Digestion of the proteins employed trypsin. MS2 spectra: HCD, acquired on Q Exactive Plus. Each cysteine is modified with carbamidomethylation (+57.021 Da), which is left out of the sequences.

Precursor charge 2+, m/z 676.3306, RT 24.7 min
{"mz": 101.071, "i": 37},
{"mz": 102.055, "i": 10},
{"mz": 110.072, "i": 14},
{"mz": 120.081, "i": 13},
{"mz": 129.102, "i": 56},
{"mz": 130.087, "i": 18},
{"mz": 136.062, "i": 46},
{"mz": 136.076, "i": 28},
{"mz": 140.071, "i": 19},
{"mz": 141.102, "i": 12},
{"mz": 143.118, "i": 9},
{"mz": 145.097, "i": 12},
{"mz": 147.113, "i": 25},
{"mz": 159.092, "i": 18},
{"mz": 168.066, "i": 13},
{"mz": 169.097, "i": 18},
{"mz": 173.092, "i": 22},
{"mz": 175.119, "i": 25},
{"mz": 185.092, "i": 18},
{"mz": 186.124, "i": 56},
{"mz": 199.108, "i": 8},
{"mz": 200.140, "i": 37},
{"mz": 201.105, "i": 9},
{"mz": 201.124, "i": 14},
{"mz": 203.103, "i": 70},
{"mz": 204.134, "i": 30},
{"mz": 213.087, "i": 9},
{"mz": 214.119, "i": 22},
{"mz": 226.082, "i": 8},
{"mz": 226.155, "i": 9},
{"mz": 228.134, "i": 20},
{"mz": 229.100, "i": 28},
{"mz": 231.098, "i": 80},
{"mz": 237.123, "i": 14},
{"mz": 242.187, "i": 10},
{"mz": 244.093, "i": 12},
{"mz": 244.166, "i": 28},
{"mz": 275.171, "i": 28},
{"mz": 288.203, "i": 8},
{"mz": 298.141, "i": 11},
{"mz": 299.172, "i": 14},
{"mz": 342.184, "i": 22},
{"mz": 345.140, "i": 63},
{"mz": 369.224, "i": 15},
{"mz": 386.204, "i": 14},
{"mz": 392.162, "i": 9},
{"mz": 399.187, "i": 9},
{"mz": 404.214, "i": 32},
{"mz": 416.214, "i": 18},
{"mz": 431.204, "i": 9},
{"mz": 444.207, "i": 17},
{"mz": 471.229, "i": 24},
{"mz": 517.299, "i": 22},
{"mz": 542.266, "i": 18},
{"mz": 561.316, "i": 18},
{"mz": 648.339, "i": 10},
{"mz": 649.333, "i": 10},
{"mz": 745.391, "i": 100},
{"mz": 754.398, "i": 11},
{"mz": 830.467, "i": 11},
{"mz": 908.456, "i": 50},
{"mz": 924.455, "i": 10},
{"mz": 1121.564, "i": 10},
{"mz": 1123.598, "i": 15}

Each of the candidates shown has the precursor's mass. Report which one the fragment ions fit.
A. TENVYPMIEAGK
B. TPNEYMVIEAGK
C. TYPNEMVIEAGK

Option A: TENVYPMIEAGK.

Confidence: 0.99
Fragment annotation: 147.113 (y1 +K), 204.134 (y2 +G), 275.171 (y3 +A), 404.214 (y4 +E), 517.299 (y5 +I), 648.339 (y6 +M), 745.391 (y7 +P), 908.456 (y8 +Y), 1121.564 (y10 +NV), 231.098 (b2 +TE), 345.140 (b3 +N), 444.207 (b4 +V), 129.102 (y1-H2O), 130.087 (y1-NH3), 186.124 (y2-H2O), 386.204 (y4-H2O), 213.087 (b2-H2O), 203.103 (a2), 416.214 (a4), 201.105 (int(PM-CO)), 214.119 (int(NV)), 226.082 (int(EN-H2O)), 229.100 (int(PM)), 244.093 (int(EN)), 342.184 (int(PMI)), 392.162 (int(YPM)), 471.229 (int(PMIE)), 542.266 (int(PMIEA)), 102.055 (imm E), 136.076 (imm Y)